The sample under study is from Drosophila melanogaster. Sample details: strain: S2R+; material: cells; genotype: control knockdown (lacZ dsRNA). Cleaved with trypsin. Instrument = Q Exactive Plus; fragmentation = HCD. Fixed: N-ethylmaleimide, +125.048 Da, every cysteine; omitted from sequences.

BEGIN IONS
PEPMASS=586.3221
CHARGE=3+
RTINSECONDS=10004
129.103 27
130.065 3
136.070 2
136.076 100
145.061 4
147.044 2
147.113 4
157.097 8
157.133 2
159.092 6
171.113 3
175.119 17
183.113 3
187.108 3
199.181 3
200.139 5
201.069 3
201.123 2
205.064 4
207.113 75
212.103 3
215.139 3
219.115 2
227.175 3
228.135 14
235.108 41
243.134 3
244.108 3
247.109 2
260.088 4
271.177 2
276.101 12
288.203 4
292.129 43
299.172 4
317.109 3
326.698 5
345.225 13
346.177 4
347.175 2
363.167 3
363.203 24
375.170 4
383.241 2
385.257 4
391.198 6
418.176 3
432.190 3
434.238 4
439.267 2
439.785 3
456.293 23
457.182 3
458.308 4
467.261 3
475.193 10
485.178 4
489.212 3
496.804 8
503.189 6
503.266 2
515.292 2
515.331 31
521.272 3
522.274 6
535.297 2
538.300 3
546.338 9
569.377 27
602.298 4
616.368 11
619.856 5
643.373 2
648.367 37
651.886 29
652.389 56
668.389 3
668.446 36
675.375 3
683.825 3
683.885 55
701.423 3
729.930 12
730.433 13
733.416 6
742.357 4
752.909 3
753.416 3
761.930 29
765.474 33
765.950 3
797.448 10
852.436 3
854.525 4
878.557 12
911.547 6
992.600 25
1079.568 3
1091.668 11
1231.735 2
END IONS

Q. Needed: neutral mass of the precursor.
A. Result 1755.944 Da; calc: (m/z − 1.00728) × 3.

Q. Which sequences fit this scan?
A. {"YAGVAGM[Oxidation]VNILHGIGLR": 0.99}

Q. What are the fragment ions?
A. 175.119 (y_1) | 288.203 (y_2) | 345.225 (y_3) | 458.308 (y_4) | 515.331 (y_5) | 652.389 (y_6) | 326.698 (y_6++) | 765.474 (y_7) | 383.241 (y_7++) | 878.557 (y_8) | 439.785 (y_8++) | 992.600 (y_9) | 496.804 (y_9++) | 1091.668 (y_10) | 546.338 (y_10++) | 619.856 (y_11++) | 648.367 (y_12++) | 683.885 (y_13++) | 733.416 (y_14++) | 761.930 (y_15++) | 797.448 (y_16++) | 235.108 (b_2) | 292.129 (b_3) | 391.198 (b_4) | 271.177 (y_2-NH3) | 1231.735 (y_12-CH4SO) | 616.368 (y_12-CH4SO++) | 651.886 (y_13-CH4SO++) | 675.375 (y_13-NH3++) | 701.423 (y_14-CH4SO++) | 729.930 (y_15-CH4SO++) | 753.416 (y_15-NH3++) | 602.298 (b_7-CH4SO) | 207.113 (a_2) | 363.203 (a_4) | 129.103 (internal GV-CO) | 157.097 (internal GV) | 171.113 (internal VA) | 199.181 (internal IL-CO) | 200.139 (internal NI-CO) | 205.064 (internal GM[Oxidation]) | 219.115 (internal M[Oxidation]V-CO) | 227.175 (internal IL) | 228.135 (internal NI) | 247.109 (internal M[Oxidation]V) | 276.101 (internal AGM[Oxidation]) | 299.172 (internal AGVA) | 375.170 (internal VAGM[Oxidation]) | 418.176 (internal GM[Oxidation]VN) | 136.076 (Y immonium) | 730.433 (y_15-CH4SO++ M+1)
Further peaks fit a co-eluting peptide: SGDGWVLPALR, 2+, precursor 585.82. Ions: 145.061 (b_2) | 260.088 (b_3) | 317.109 (b_4) | 456.293 (y_4) | 503.189 (b_5) | 569.377 (y_5) | 668.446 (y_6) | 854.525 (y_7) | 911.547 (y_8)